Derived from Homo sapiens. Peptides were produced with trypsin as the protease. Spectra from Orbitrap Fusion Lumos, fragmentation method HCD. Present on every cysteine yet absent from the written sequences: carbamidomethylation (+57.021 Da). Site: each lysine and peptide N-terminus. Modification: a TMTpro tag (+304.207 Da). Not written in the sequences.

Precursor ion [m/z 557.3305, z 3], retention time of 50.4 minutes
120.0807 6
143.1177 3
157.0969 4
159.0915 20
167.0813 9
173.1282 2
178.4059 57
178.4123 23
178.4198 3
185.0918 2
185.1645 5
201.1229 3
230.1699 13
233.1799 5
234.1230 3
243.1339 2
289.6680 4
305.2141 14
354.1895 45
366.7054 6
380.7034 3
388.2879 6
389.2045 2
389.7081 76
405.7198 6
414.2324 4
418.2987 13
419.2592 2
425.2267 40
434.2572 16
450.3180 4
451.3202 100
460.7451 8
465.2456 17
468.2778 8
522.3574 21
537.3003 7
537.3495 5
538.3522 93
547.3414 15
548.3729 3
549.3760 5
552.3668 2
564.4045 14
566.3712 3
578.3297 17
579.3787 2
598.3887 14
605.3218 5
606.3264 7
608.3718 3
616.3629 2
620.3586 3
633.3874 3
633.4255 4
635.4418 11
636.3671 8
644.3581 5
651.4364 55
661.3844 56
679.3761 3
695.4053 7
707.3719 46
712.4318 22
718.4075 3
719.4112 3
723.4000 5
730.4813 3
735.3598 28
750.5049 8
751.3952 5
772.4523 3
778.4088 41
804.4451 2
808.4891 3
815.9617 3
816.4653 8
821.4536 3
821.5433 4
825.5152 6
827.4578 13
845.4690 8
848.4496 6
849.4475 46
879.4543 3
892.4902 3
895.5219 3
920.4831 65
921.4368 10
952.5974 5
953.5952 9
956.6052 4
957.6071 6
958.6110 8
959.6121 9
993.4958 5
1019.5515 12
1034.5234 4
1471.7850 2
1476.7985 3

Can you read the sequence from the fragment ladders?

Neutral mass 1668.970 Da (precursor m/z 557.3305, 3+).

In the y series, reading runs from the C-terminus and begins at water plus a proton (19.018):
y1 451.3202: +432.3024 = K(+304.21)
y2 538.3522: +87.0320 = S
y3 651.4364: +113.0842 = L/I
y4 750.5049: +99.0685 = V
y5 821.5433: +71.0384 = A
Gap from the last y ion to MH+: 848.43 = an unresolved gap

b ladder as read from the N-terminus, with a proton (1.007) as the base:
b1 465.2456: +464.2383 = C(+57.02) with the terminal +304.21
b2 578.3297: +113.0841 = L/I
b3 707.3719: +129.0422 = E
b4 778.4088: +71.0369 = A
b5 849.4475: +71.0387 = A
b6 920.4831: +71.0356 = A
b7 1019.5515: +99.0684 = V
Beyond the last b ion, up to the whole peptide (MH+, less water): 632.41 = an unresolved gap

Answer: the peptide is CLEAAAVLSK, with calculated mass 1668.973 Da. The masses do not tell L from I, so that choice is not read from the ladders.

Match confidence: secure
Annotation:
* 305.2141 = intact tag
* 451.3202 = y1
* 465.2456 = b1
* 538.3522 = y2
* 578.3297 = b2
* 633.4255 = y3-H2O
* 651.4364 = y3
* 679.3761 = a3
* 707.3719 = b3
* 750.5049 = y4
* 778.4088 = b4
* 821.4536 = a5
* 821.5433 = y5
* 849.4475 = b5
* 892.4902 = a6
* 920.4831 = b6
* 1019.5515 = b7